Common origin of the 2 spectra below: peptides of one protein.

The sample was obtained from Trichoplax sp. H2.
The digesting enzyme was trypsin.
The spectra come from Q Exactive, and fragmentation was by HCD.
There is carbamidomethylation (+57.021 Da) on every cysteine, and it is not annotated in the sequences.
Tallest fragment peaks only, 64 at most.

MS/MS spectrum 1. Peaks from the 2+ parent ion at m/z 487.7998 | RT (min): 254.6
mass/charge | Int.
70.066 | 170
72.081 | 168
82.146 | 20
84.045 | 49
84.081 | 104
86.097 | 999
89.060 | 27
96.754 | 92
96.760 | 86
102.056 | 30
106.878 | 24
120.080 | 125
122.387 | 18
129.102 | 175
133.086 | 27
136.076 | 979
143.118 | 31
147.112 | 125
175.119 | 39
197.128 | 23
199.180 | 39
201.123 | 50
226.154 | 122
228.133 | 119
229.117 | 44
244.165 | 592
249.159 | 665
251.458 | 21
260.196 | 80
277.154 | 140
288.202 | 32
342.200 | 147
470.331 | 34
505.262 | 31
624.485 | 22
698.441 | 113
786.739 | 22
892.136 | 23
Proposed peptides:
1. YLLDIIPK, probability 95%
Peak labels: 70.07: imm(P); 84.08: imm(K-NH3); 86.10: imm(L/I); 129.10: y(1)-H2O; 136.08: imm(Y); 147.11: y(1); 201.12: internal-LD-CO; 226.15: y(2)-H2O; 229.12: internal-LD; 244.17: y(2); 249.16: a(2); 277.15: b(2); 342.20: internal-LLD; 470.33: y(4); 505.26: b(4); 698.44: y(6)

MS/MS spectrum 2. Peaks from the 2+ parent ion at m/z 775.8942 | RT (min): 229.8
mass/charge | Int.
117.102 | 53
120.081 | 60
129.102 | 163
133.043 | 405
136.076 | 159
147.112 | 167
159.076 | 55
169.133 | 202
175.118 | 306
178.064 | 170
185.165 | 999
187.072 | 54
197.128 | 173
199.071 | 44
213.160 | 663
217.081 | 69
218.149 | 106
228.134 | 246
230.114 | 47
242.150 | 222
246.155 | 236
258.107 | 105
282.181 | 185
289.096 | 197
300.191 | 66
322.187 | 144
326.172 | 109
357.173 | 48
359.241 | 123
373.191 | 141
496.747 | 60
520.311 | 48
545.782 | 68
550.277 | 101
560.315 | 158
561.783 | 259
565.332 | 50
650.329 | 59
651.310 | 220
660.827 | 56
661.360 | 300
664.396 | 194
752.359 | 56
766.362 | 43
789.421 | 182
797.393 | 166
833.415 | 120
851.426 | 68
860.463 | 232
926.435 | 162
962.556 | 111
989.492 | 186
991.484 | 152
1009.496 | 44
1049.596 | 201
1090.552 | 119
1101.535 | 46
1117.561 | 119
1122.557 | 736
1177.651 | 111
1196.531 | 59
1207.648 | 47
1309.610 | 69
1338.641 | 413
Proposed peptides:
1. IVSEPVEFAQEFR, probability 99%
Peak labels: 120.08: imm(F); 175.12: y(1); 185.17: a(2); 213.16: b(2); 282.18: b(3)-H2O; 300.19: b(3); 322.19: y(2); 326.17: internal-EPV; 561.78: y(9)^2; 650.33: y(5); 797.39: y(6); 926.44: y(7); 1122.56: y(9); 1338.64: y(11)

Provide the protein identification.
NADH dehydrogenase [ubiquinone] iron-sulfur protein 3, mitochondrial (TRIADDRAFT_52564, B3RJ43, Trichoplax adhaerens).

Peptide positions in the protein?
YLLDIIPK (67-74), IVSEPVEFAQEFR (222-234).

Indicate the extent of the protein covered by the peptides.
Covered residues: 21/269 (8%).